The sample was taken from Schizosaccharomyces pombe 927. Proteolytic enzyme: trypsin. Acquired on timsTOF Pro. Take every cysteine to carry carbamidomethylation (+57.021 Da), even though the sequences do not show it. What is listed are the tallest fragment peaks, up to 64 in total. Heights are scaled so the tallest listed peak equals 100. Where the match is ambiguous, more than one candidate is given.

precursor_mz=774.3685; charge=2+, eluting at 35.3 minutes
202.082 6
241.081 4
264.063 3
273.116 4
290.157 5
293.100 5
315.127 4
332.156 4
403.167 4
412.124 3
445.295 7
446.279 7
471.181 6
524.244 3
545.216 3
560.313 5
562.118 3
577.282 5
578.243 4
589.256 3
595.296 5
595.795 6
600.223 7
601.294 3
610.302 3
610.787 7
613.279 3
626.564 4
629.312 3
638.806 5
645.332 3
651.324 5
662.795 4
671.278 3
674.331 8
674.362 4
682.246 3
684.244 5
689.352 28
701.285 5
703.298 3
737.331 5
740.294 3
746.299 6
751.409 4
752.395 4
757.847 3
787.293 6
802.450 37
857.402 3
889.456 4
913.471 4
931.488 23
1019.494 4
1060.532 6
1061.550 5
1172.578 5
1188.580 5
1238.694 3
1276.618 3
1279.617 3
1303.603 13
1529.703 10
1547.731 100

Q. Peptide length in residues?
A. 14 amino acid residues.

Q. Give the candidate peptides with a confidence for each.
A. SNASQEEIEDAAKR (prob. 0.99)

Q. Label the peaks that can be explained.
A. b2 at 202.082; b3 at 273.116; y4 at 445.295; b5-NH3 at 471.181; y5 at 560.313; b6-NH3 at 600.223; y11-H2O(2+) at 629.312; y6 at 689.352; b7 at 746.299; y7 at 802.450; y8-H2O at 913.471; y8 at 931.488; y9 at 1060.532; y10 at 1188.580; precursor at 1547.731